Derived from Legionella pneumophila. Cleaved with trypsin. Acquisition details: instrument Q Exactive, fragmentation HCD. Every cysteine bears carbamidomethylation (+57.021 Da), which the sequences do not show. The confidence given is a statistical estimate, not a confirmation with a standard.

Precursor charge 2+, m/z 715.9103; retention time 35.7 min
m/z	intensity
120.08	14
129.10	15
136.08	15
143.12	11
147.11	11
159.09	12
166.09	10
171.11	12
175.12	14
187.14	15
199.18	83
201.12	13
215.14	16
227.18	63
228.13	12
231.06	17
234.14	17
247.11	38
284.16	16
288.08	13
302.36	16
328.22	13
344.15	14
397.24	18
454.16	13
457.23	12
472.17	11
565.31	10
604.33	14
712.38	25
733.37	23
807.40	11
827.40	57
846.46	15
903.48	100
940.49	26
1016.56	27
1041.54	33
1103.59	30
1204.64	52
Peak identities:
ion	m/z
y1	147.11
y2	234.14
y5	604.33
y6	733.37
y7	846.46
y8	903.48
y9	1016.56
y10	1103.59
y11	1204.64
b2	227.18
b3	328.22
y1-H2O	129.10
b4-H2O	397.24
a2	199.18
internal LG-CO	143.12
internal LG	171.11
internal LT-CO	187.14
internal SL	201.12
internal LT	215.14
Best match: LLTSLGLEEQLSK (confident)
Chemical formula: C63H111N15O22 | Precursor mass error: +2.3 ppm | Share of listed intensity explained: 58% | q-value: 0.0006 | Organism: Legionella pneumophila